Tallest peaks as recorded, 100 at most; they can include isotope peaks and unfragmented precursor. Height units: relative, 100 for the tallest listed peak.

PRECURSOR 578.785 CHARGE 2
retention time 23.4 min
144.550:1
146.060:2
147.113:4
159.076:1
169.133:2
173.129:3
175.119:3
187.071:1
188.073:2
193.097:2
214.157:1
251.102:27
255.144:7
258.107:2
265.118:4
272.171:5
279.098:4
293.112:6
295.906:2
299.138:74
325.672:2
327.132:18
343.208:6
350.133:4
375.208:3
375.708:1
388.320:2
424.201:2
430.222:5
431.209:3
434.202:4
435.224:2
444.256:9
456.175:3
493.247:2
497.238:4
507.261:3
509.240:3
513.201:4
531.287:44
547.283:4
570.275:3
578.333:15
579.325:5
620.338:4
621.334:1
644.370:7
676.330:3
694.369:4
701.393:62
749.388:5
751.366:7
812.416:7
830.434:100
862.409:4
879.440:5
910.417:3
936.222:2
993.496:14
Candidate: YYEGISTAPR
P(correct): 99%
Modified residues: none | Calculated monoisotopic mass: 1155.5560 Da | Share of listed intensity explained: 72% | Bond coverage: 9 of 9 | Residues whose order the peaks leave open: none
What each peak is:
  175.119 y1
  272.171 y2
  343.208 y3
  444.256 y4
  531.287 y5
  644.370 y6
  701.393 y7
  830.434 y8
  993.496 y9
  327.132 b2
  456.175 b3
  513.201 b4
  255.144 y2-NH3
  812.416 y8-H2O
  299.138 a2
  570.275 precursor-NH3++
  159.076 int EG-CO
  187.071 int EG
  265.118 int YE-CO
  293.112 int YE
  350.133 int YEG

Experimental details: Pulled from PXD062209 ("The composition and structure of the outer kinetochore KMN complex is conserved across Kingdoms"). The origin of the sample is Arabidopsis thaliana. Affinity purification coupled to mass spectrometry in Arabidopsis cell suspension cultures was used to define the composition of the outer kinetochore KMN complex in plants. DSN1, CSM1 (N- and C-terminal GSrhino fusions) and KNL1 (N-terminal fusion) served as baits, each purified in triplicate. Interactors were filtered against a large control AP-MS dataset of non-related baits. Experimental condition: material: cell suspension culture; extract: GSrhino affinity purification, on-bead digest. The peptides result from digestion with trypsin. Instrument used: Q Exactive.